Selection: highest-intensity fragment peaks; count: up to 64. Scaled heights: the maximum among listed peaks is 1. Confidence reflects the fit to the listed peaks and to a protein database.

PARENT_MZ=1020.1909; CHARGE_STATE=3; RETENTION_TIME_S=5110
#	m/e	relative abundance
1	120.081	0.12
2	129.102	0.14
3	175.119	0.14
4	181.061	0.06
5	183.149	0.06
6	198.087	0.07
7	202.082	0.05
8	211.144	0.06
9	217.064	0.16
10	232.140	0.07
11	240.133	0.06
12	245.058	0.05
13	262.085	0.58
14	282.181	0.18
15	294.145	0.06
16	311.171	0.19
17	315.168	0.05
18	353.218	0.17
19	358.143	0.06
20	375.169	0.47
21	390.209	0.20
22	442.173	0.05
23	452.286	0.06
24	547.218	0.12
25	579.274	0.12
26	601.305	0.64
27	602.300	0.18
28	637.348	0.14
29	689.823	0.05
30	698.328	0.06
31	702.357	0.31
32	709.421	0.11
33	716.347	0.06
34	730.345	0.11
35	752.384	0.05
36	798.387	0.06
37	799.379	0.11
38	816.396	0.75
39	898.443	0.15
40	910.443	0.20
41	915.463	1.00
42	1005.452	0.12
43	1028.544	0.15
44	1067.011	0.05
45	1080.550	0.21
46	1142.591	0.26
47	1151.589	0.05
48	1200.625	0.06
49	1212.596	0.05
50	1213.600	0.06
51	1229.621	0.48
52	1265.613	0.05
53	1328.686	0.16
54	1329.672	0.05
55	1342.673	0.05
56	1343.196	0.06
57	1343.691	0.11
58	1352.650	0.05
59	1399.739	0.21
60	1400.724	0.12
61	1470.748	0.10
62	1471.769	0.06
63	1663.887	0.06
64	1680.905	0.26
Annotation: imm(F) = 120.08, y1 = 175.12, int PL-CO = 183.15, b2-CH4SO = 198.09, int SN = 202.08, int PL = 211.14, y2 = 232.14, b2-NH3 = 245.06, b2 = 262.09, int PLA = 282.18, b3-CH4SO = 311.17, int SNI = 315.17, int PLAA = 353.22, b3-NH3 = 358.14, b3 = 375.17, y4 = 390.21, int PLAAV = 452.29, b5 = 547.22, y6 = 601.31, y6 M+1 = 602.30, y7 = 702.36, y8-H2O = 798.39, y8 = 816.40, y9-NH3 = 898.44, y9 = 915.46, y10 = 1028.54, y11 = 1142.59, y12-NH3 = 1212.60, y12-NH3 M+1 = 1213.60, y12 = 1229.62, y13 = 1328.69, y13 M+1 = 1329.67, y14 = 1399.74, y14 M+1 = 1400.72, y17-NH3 = 1663.89, y17 = 1680.91
Peptide call: M[+15.9949]NLGDLTNFVEKPLAAVSNIVNTPNSAGR [0.99]
Modifications: oxidation on M1; Precursor error: -1.5 ppm; Backbone bonds with an ion: 16 of 28; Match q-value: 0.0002; Source protein: Uncharacterized oxidoreductase Rv1543 (Rv1543, P9WGS1); Organism: Mycobacterium tuberculosis; Precursor neutral mass: 3057.551 Da; Order not shown by the fragments: M1-N2, G4-D5, L6-K12, P13-A15, P24-N25, S26-A27

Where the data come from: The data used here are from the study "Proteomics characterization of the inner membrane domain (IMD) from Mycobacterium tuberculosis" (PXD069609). This one is from Mycobacterium tuberculosis TBR27. Digestion enzyme: trypsin. MS/MS acquired on Q Exactive.